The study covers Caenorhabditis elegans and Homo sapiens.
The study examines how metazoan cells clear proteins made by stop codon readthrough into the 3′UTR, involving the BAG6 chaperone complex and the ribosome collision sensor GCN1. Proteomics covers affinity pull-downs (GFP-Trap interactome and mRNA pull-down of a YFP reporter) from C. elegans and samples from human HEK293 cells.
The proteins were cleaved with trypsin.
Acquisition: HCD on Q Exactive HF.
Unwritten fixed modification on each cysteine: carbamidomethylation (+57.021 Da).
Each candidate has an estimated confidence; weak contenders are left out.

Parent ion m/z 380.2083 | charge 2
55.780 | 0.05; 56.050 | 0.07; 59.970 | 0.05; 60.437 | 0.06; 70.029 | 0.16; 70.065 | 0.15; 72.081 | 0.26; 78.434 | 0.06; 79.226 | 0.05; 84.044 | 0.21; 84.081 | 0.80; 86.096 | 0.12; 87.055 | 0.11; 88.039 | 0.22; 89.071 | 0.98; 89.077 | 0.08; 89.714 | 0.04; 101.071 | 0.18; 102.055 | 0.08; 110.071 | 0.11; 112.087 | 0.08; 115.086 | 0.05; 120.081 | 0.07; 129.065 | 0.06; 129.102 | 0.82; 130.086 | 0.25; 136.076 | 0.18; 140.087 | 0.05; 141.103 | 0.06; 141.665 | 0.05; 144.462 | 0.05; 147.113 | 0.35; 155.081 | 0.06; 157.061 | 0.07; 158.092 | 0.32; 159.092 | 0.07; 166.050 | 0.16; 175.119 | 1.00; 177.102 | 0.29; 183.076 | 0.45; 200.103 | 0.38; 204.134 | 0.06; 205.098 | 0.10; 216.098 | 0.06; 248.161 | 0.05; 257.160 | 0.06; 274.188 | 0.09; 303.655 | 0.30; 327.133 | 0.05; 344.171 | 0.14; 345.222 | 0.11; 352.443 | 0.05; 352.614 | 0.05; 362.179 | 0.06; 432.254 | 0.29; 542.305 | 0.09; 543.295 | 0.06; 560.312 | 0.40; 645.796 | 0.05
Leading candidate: AQQSAVR
Probability: 0.98
Alternatives: none
Modifications: none; Molecular formula: C30H54N12O11; Calculated monoisotopic mass: 758.4035 Da; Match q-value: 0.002; Source protein: Suppressor of SWI4 1 homolog (PPAN, Q9NQ55); Organism: Homo sapiens
Peak annotations: 175.119 y1, 274.188 y2, 345.222 y3, 432.254 y4, 560.312 y5, 200.103 b2, 158.092 y1-NH3, 257.160 y2-NH3, 542.305 y5-H2O, 543.295 y5-NH3, 183.076 b2-NH3, 72.081 imm(V), 84.044 imm(Q-NH3), 101.071 imm(Q), 112.087 imm(R-NH3)